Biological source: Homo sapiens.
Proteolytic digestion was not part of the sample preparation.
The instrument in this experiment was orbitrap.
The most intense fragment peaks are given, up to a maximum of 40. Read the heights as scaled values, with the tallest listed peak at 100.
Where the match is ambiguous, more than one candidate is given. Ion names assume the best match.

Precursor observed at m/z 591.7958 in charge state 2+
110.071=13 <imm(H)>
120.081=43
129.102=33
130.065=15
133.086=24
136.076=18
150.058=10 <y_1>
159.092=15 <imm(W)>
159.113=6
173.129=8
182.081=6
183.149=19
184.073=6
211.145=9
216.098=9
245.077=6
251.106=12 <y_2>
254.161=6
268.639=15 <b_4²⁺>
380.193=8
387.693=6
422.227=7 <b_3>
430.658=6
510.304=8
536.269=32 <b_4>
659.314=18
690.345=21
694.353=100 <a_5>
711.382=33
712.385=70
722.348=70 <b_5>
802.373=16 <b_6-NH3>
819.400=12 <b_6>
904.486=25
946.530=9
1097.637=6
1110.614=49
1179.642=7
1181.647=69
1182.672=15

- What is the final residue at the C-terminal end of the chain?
  The residue is methionine (M).

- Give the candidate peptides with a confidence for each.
  RQHNWPLTM
Confidence: very strong, 99%
Not ruled out: none

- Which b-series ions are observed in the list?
  b3, b4, b5 and b6.

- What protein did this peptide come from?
  Transcription factor IIIB 50 kDa subunit (BRF2, Q9HAW0), residues 127 to 135.

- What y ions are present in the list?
  y1 and y2.

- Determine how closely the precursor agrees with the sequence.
  The theoretical m/z is 591.7955, which gives an error of +0.5 ppm.